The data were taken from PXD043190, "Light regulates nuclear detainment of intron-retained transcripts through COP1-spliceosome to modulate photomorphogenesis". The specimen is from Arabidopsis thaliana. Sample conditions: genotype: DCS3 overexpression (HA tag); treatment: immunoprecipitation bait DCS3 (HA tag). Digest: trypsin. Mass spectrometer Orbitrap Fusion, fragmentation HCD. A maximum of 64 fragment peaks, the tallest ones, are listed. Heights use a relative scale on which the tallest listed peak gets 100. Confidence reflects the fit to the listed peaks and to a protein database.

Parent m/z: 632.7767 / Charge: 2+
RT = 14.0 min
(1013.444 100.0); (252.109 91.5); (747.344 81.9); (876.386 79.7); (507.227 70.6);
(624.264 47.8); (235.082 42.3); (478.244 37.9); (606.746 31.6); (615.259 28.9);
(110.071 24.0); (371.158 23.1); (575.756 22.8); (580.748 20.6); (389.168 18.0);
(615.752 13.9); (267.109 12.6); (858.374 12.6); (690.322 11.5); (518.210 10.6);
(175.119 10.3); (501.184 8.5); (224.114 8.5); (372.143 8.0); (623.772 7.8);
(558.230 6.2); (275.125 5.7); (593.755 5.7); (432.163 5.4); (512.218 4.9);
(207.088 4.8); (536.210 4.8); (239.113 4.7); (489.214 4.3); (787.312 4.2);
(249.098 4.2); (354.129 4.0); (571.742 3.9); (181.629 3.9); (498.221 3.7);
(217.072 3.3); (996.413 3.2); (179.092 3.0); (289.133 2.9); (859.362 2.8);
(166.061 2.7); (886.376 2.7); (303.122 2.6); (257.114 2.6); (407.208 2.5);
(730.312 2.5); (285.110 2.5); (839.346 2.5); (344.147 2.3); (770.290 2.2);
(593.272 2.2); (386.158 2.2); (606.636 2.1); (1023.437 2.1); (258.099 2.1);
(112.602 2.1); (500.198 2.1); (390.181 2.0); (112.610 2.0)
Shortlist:
  NHHEGPDATMR 0.99
Calculated mass: 1263.5415 Da
Explained intensity: 81%
Bond coverage: 9 of 10
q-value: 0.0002
Observed mass: 1263.539 Da
Residues the ladder does not order: T9-M10
Annotated peaks: 175.119 y1 +R; 407.208 y3 +TM; 478.244 y4 +A; 593.272 y5 +D; 690.322 y6 +P; 747.344 y7 +G; 876.386 y8 +E; 1013.444 y9 +H; 507.227 y9^2; 575.756 y10^2 +H; 252.109 b2 +NH; 389.168 b3 +H; 518.210 b4 +E; 787.312 b7 +GPD; 289.133 y2-17; 390.181 y3-17; 730.312 y7-17; 858.374 y8-18; 859.362 y8-17; 996.413 y9-17; 498.221 y9-18^2; 235.082 b2-17; 371.158 b3-18; 372.143 b3-17; 500.198 b4-18; 501.184 b4-17; 770.290 b7-17; 224.114 a2; 623.772 precursor-18^2; 624.264 precursor-17^2; 239.113 internal HE-28; 249.098 internal HE-18; 267.109 internal HE; 275.125 internal HH; 110.071 immonium H